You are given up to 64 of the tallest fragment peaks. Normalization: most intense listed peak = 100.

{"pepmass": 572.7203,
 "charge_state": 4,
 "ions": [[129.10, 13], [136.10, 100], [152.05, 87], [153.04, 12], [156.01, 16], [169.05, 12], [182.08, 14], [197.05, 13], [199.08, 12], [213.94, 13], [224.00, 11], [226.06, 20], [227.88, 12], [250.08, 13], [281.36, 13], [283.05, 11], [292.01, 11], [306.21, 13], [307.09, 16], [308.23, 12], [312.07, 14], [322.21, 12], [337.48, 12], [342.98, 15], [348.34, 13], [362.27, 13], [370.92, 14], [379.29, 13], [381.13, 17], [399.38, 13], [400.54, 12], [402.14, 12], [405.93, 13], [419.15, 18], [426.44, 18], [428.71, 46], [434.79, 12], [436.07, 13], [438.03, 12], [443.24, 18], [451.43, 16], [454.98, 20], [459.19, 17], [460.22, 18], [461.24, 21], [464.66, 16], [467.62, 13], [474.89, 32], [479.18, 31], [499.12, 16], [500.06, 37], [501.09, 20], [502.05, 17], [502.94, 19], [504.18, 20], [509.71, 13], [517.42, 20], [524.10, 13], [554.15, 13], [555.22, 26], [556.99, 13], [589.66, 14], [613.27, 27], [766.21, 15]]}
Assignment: not identified

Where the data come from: In terms of species, the sample is from Mus musculus. Recorded for this sample: material: endothelial cells; extract: phosphopeptide enrichment, TiO2. Data were collected on Orbitrap Fusion Lumos. Fragment tolerance: 0.5 m/z.